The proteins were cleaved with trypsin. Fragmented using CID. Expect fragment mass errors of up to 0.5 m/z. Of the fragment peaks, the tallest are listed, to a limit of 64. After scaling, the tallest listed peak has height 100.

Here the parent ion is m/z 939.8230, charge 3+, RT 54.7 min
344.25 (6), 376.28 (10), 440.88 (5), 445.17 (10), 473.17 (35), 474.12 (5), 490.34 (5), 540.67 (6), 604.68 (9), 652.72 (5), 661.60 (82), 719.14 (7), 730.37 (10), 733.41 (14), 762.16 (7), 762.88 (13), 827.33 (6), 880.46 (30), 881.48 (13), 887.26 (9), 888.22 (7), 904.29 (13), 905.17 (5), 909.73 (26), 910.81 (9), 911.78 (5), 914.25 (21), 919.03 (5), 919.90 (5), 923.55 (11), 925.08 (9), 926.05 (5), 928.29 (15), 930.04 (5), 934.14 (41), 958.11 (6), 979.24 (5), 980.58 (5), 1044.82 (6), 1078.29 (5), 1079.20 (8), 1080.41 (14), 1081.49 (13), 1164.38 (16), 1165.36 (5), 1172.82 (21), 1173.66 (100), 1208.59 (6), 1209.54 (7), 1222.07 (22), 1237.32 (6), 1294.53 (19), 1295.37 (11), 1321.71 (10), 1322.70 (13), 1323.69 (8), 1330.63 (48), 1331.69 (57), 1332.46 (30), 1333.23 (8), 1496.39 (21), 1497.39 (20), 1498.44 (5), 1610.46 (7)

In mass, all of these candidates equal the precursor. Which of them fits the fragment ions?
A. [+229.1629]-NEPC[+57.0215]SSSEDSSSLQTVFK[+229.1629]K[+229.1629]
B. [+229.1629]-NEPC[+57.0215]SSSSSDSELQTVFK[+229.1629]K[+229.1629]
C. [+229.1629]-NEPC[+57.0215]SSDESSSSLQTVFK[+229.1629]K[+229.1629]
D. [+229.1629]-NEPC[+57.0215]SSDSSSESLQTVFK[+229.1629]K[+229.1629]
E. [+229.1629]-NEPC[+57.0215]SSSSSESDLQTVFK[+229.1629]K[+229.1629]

E - [+229.1629]-NEPC[+57.0215]SSSSSESDLQTVFK[+229.1629]K[+229.1629]. How many b and y ions does each candidate match? 23 for A, 25 for B, 22 for C, 21 for D and 28 for E.

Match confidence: secure, 99%
Fragment ions: 344.25 is b1 | 376.28 is y1 | 440.88 is y3^2 | 445.17 is a2 | 473.17 is b2 | 474.12 is b2 M+1 | 490.34 is y4^2 | 540.67 is y5^2 | 661.60 is y7^2 or y14-H2O^3 | 730.37 is b4 | 733.41 is y2 | 762.88 is y9^2 | 827.33 is y10^2 | 880.46 is y3 | 881.48 is y3 M+1 | 887.26 is b6-NH3 | 904.29 is b6 | 905.17 is b6 M+1 | 914.25 is y12^2 | 919.90 is b15^2 | 1078.29 is b8 | 1172.82 is y17^2 | 1208.59 is y6 | 1222.07 is b18^2 | 1294.53 is b10 | 1295.37 is b10 M+1 | 1321.71 is y7 | 1496.39 is b12 | 1497.39 is b12 M+1